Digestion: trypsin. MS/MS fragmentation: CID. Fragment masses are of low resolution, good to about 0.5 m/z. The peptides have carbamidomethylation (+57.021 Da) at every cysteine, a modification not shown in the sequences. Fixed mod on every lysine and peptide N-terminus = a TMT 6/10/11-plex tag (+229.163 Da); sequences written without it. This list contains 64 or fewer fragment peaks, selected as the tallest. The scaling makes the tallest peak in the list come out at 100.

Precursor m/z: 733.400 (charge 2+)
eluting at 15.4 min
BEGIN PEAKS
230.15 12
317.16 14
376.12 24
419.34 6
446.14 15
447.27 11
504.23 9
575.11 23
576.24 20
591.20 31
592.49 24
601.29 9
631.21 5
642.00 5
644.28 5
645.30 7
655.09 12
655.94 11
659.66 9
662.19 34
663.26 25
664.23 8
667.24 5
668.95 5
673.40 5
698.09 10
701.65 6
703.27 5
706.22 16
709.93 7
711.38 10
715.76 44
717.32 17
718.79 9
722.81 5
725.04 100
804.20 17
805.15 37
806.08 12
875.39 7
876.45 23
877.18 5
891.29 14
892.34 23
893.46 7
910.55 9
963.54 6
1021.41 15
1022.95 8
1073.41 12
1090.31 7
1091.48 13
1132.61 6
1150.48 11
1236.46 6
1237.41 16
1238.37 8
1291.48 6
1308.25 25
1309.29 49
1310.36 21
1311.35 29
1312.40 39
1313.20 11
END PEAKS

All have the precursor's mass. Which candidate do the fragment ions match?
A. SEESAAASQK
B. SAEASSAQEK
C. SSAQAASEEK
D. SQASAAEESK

A (SEESAAASQK). Matched ions (b and y): 11 for A, 4 for B, 4 for C and 6 for D.

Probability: 0.99
Explained peaks: 317.16 = b1 | 376.12 = y1 | 446.14 = b2 or y7++ | 504.23 = y2 | 575.11 = b3 | 591.20 = y3 | 645.30 = y4-NH3 | 662.19 = b4 or y4 | 725.04 = precursor-NH3++ | 804.20 = b6 | 875.39 = b7 | 891.29 = y7 | 1073.41 = b9-NH3 | 1090.31 = b9